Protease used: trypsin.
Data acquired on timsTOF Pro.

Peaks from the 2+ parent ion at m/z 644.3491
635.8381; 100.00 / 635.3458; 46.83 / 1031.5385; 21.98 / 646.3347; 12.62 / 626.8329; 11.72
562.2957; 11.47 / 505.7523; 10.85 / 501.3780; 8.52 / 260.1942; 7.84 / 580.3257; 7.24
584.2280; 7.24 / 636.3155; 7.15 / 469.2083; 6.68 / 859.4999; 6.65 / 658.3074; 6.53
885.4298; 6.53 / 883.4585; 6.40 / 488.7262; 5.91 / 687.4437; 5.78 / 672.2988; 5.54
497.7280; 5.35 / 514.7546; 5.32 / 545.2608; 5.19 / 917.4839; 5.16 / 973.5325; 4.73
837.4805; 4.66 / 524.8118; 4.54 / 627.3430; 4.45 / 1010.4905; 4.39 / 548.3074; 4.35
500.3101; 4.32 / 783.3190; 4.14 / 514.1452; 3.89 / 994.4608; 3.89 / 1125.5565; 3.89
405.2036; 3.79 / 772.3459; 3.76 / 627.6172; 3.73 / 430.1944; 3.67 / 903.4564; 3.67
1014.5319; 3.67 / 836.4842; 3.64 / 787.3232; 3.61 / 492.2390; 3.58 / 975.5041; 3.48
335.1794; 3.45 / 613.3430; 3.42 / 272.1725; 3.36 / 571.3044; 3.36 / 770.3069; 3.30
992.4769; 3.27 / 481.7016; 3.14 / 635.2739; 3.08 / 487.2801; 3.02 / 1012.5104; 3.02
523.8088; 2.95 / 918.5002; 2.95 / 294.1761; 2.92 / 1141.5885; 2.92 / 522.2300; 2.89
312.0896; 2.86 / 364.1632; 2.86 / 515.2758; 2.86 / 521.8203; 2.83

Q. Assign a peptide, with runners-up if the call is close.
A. QKNDDADKLIK
Certainty: confident

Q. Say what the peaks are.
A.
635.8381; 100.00 prec-NH3++ / 635.3458; 46.83 prec-H2O++ / 1031.5385; 21.98 y9+ / 646.3347; 12.62 unassigned / 626.8329; 11.72 unassigned
562.2957; 11.47 b10-H2O++ / 505.7523; 10.85 b9-H2O++ / 501.3780; 8.52 y4+ / 260.1942; 7.84 y2+ / 580.3257; 7.24 y10++
584.2280; 7.24 b5-NH3+ / 636.3155; 7.15 unassigned / 469.2083; 6.68 b4-NH3+ / 859.4999; 6.65 unassigned / 658.3074; 6.53 unassigned
885.4298; 6.53 unassigned / 883.4585; 6.40 unassigned / 488.7262; 5.91 unassigned / 687.4437; 5.78 y6+ / 672.2988; 5.54 b6+
497.7280; 5.35 unassigned / 514.7546; 5.32 b9++ / 545.2608; 5.19 unassigned / 917.4839; 5.16 y8+ / 973.5325; 4.73 unassigned
837.4805; 4.66 unassigned / 524.8118; 4.54 unassigned / 627.3430; 4.45 unassigned / 1010.4905; 4.39 b9-H2O+ / 548.3074; 4.35 unassigned
500.3101; 4.32 unassigned / 783.3190; 4.14 unassigned / 514.1452; 3.89 unassigned / 994.4608; 3.89 unassigned / 1125.5565; 3.89 unassigned
405.2036; 3.79 unassigned / 772.3459; 3.76 unassigned / 627.6172; 3.73 unassigned / 430.1944; 3.67 int DADK / 903.4564; 3.67 unassigned
1014.5319; 3.67 unassigned / 836.4842; 3.64 unassigned / 787.3232; 3.61 b7+ / 492.2390; 3.58 unassigned / 975.5041; 3.48 unassigned
335.1794; 3.45 unassigned / 613.3430; 3.42 unassigned / 272.1725; 3.36 unassigned / 571.3044; 3.36 b10++ / 770.3069; 3.30 b7-NH3+
992.4769; 3.27 unassigned / 481.7016; 3.14 unassigned / 635.2739; 3.08 unassigned / 487.2801; 3.02 unassigned / 1012.5104; 3.02 unassigned
523.8088; 2.95 unassigned / 918.5002; 2.95 unassigned / 294.1761; 2.92 unassigned / 1141.5885; 2.92 b10+ / 522.2300; 2.89 unassigned
312.0896; 2.86 unassigned / 364.1632; 2.86 unassigned / 515.2758; 2.86 unassigned / 521.8203; 2.83 unassigned

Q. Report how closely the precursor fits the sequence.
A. The calculated value is m/z 644.3488, and the resulting error is +0.5 ppm.

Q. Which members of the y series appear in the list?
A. y2, y4, y6, y8, y9 and y10.